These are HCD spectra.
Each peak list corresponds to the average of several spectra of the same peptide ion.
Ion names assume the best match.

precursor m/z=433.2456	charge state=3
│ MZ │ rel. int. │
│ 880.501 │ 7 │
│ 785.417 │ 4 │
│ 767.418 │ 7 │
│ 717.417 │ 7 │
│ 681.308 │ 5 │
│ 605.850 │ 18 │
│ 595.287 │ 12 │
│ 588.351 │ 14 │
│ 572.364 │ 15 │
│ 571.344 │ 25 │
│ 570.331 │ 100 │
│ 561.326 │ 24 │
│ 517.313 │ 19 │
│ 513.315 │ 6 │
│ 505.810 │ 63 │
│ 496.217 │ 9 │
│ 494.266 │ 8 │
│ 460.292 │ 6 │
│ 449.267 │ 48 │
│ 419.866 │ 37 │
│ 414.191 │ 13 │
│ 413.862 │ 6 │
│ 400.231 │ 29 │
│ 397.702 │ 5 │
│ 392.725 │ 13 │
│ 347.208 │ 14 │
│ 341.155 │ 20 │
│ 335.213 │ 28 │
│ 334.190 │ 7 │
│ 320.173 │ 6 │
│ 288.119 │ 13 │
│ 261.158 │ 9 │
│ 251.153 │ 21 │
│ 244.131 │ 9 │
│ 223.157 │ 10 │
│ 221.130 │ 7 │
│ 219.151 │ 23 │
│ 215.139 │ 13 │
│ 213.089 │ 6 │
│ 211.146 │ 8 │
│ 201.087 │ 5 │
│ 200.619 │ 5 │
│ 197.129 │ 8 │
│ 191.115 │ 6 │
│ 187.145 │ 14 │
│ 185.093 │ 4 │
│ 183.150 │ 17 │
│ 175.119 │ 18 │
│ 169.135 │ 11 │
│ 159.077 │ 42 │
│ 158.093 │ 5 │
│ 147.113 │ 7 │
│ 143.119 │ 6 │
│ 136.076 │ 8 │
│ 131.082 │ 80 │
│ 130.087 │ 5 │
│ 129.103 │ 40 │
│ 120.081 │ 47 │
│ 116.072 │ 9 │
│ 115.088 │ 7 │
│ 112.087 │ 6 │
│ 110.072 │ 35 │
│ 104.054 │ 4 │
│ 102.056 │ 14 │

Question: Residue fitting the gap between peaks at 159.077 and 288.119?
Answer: Subtraction gives 129.042, which matches the residue mass of glutamate (E) (129.043).

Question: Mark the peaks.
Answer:
m/z 102.06: immonium E
m/z 112.09: immonium R-NH3
m/z 131.08: a2
m/z 158.09: y1-NH3
m/z 159.08: b2
m/z 175.12: y1
m/z 183.15: int. IP-CO
m/z 200.62: y4 2+
m/z 201.09: int. AE
m/z 211.15: int. IP
m/z 288.12: b3
m/z 335.21: y6 2+
m/z 392.73: y7 2+
m/z 400.23: y4
m/z 449.27: y8 2+
m/z 505.81: y9 2+
m/z 513.32: y5
m/z 561.33: y10-H2O 2+
m/z 570.33: y10 2+
m/z 605.85: y11 2+
m/z 785.42: b7

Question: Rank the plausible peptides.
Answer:
  SAEILDRIPAGR: 99%

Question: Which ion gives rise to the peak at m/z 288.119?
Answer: Assignment for m/z 288.119: b3, i.e. the first 3 residues (SAE), charge 1+.

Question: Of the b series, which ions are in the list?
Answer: b2, b3 and b7.

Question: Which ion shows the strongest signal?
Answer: The peak at m/z 570.331 is y10 2+: the last 10 residues (EILDRIPAGR), charge 2+.